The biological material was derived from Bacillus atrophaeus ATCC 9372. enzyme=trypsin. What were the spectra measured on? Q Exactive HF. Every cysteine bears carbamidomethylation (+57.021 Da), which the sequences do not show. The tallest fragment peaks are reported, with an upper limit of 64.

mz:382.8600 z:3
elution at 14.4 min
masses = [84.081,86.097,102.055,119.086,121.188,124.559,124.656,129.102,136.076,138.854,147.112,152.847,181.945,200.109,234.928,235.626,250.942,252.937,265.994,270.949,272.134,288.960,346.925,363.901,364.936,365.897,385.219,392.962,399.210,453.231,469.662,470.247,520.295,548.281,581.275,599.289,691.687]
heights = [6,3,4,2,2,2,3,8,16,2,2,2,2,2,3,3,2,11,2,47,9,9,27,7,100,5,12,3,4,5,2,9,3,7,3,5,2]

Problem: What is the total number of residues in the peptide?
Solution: Length: 9 residues.

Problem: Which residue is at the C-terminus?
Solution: That is serine (S).

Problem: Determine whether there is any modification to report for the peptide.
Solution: No reportable modification.

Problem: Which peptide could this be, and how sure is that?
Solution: RDIYEAHRS - 99%

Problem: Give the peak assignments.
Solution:
ion	m/z
imm L/I	86.097
imm E	102.055
imm Y	136.076
y3^2+	200.109
y4^2+	235.626
b2	272.134
b3	385.219
y3	399.210
y4	470.247
b4	548.281
y5-18	581.275
y5	599.289

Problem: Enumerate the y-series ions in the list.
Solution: y3, y4 and y5.